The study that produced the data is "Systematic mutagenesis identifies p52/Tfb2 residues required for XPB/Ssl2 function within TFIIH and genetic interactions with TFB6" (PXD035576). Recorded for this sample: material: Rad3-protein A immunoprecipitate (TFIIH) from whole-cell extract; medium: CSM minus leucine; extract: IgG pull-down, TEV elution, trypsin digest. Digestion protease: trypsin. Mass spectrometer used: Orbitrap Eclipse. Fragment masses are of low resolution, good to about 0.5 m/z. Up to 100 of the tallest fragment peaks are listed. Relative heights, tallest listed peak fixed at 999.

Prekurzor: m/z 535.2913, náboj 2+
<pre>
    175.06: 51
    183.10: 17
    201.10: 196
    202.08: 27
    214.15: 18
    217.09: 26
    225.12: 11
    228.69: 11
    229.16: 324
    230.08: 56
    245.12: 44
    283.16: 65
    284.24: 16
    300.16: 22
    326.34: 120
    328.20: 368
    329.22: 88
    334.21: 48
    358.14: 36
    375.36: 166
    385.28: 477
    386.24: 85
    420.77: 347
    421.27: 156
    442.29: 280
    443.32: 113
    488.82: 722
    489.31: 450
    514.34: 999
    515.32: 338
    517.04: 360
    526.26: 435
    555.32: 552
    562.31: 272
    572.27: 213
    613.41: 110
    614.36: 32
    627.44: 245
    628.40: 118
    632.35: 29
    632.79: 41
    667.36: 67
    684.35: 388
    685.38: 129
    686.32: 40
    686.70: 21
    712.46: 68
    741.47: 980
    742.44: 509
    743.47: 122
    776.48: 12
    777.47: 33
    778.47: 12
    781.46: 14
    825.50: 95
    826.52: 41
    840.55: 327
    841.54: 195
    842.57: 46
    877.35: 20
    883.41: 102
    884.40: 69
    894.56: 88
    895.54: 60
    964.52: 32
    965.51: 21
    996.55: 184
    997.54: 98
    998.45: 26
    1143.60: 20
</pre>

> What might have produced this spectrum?
1. DLRNELGPR (prob. 95%)

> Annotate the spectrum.
175.06 [y1] | 201.10 [a2] | 229.16 [b2] | 329.22 [y3] | 334.21 [y6-H2O++] | 385.28 [b3] | 386.24 [b3 isotope] | 421.27 [y7++] | 442.29 [y4] | 443.32 [y4 isotope] | 526.26 [precursor-H2O++] | 628.40 [b5] | 667.36 [y6-H2O] | 685.38 [y6] | 686.32 [y6 isotope] | 741.47 [b6] | 742.44 [b6 isotope] | 781.46 [b7-NH3] | 841.54 [y7] | 842.57 [y7 isotope] | 877.35 [b8-H2O] | 895.54 [b8]

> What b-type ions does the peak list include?
b2, b3, b5, b6 and b8.

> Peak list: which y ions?
y1, y3, y4, y6 and y7.

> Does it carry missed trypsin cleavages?
Uncut after R3; total 1.

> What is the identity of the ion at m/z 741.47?
Assignment for m/z 741.47: b6, i.e. the first 6 residues (DLRNEL), charge 1+.